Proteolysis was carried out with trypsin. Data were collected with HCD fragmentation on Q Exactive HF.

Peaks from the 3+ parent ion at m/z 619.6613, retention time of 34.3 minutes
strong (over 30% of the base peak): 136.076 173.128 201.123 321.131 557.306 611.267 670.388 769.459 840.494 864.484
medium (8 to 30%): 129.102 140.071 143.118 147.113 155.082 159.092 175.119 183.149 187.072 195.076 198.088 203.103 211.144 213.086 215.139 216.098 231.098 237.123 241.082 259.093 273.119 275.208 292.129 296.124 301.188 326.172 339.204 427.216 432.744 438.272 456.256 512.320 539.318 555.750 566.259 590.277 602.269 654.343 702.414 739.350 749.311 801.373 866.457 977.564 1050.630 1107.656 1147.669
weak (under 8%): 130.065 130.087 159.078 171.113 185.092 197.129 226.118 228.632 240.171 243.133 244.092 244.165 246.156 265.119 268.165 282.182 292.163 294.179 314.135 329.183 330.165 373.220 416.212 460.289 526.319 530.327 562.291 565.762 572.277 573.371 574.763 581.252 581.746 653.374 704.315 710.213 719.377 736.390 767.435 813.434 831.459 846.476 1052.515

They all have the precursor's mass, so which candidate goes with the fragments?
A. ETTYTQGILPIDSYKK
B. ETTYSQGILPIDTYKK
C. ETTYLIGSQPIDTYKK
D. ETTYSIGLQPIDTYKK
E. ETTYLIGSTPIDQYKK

B
b and y ions matched to peaks: 4 for A, 11 for B, 9 for C, 9 for D and 4 for E.

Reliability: secure
Peaks accounted for: 129.102: y1-H2O | 130.087: y1-NH3 | 136.076: immonium Y | 147.113: y1 | 203.103: a2 | 213.086: b2-H2O | 231.098: b2 | 273.119: SQG internal | 275.208: y2 | 314.135: b3-H2O | 326.172: PID internal | 330.165: IDT internal | 427.216: PIDT internal | 432.744: y7²⁺ | 438.272: y3 | 539.318: y4 | 654.343: y5 | 749.311: b7-H2O | 767.435: y6 | 846.476: y7-H2O | 864.484: y7 | 977.564: y8 | 1147.669: y10